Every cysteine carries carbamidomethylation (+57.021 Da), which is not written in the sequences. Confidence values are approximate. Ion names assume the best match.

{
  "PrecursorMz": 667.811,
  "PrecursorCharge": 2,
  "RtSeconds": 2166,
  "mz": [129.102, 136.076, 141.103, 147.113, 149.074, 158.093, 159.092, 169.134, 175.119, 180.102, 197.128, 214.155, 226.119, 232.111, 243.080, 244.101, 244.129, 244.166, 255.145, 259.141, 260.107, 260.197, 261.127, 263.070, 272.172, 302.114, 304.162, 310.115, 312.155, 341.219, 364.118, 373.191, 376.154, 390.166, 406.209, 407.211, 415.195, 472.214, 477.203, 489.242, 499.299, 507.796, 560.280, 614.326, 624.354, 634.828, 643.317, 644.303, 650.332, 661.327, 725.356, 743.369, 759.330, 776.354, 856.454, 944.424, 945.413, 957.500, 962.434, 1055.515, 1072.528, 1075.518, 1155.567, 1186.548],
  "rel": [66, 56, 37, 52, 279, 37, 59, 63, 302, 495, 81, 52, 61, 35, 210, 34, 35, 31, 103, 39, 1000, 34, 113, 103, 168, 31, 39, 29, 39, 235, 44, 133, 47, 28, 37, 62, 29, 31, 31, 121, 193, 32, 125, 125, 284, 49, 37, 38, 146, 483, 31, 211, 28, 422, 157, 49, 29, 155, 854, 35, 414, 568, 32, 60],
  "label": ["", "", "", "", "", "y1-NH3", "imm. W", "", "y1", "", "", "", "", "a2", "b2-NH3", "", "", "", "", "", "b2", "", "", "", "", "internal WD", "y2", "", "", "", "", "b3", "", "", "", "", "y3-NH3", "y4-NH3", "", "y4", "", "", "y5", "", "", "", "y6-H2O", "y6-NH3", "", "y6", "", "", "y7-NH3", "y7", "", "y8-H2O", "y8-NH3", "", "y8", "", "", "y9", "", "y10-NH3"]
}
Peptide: MQIWDTAGQER 0.99
Formula: C56H87N17O19S; Calculated monoisotopic mass: 1333.6085 Da; Precursor neutral mass: 1333.607 Da

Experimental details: Sample organism: Homo sapiens. Sample conditions: clinical group: histologically normal; time: adult; material: monocytes; extract: basic reversed-phase peptide fractionation; method: basic reversed-phase fractionation, LTQ Orbitrap Elite; fraction: 08. Precursor fragmentation: HCD.